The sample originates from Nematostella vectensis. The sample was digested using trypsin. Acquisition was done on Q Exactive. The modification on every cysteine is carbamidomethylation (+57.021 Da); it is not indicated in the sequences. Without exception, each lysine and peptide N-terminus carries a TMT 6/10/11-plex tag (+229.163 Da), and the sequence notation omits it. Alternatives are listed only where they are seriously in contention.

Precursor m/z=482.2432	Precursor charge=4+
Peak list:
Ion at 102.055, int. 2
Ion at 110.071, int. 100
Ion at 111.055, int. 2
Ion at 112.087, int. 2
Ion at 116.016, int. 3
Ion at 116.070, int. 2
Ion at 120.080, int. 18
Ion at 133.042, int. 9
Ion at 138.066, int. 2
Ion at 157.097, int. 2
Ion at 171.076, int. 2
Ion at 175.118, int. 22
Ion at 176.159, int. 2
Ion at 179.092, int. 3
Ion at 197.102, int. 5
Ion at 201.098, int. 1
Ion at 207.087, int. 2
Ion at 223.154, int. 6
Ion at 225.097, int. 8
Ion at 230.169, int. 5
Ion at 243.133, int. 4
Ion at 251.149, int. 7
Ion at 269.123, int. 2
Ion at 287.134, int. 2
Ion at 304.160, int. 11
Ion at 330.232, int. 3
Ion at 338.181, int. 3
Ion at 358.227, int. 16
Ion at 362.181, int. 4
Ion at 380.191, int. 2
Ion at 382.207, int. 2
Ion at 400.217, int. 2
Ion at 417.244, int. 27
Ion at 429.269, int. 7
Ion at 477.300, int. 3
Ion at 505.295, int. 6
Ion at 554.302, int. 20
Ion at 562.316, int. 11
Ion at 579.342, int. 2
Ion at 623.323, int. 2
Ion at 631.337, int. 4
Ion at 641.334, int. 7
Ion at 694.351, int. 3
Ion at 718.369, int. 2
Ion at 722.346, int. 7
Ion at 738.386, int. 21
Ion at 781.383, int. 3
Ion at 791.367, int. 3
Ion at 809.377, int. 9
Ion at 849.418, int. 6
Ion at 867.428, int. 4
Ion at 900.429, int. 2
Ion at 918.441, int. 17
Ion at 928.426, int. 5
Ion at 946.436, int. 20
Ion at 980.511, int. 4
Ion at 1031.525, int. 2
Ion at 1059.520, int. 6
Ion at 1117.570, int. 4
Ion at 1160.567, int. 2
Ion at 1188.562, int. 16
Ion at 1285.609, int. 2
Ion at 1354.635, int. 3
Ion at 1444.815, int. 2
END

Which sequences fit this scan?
{"QFGCSHLEPSHLER": "99%"}

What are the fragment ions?
102.06: E immonium
110.07: H immonium
112.09: R-NH3 immonium
120.08: F immonium
133.04: C(cam) immonium
175.12: y1
197.10: int SH-CO
207.09: int SH-H2O
223.15: int HL-CO
225.10: int SH
230.17: whole tag
243.13: int LE
251.15: int HL
287.13: y2-NH3
304.16: y2
330.23: a1
338.18: int SHL
358.23: b1
362.18: int HLE-H2O
380.19: int HLE
400.22: y3-NH3
417.24: y3
477.30: a2
505.30: b2
554.30: y4
562.32: b3
623.32: y5-H2O
641.33: y5
694.35: a4
722.35: b4
738.39: y6
781.38: a5
791.37: b5-H2O
809.38: b5
849.42: y7-H2O
867.43: y7
918.44: a6
928.43: b6-H2O
946.44: b6
980.51: y8
1031.53: a7
1059.52: b7
1117.57: y9
1160.57: a8
1188.56: b8
1285.61: b9
1354.64: b10-H2O

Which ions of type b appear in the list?
b1, b2, b3, b4, b5, b6, b7, b8 and b9.

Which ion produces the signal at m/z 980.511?
For m/z 980.511, the assignment is y8: the last 8 residues (LEPSHLER), charge 1+.

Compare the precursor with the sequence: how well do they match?
The expected m/z is 482.2427, making the error +1.0 ppm.

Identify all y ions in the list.
y1, y2, y3, y4, y5, y6, y7, y8 and y9.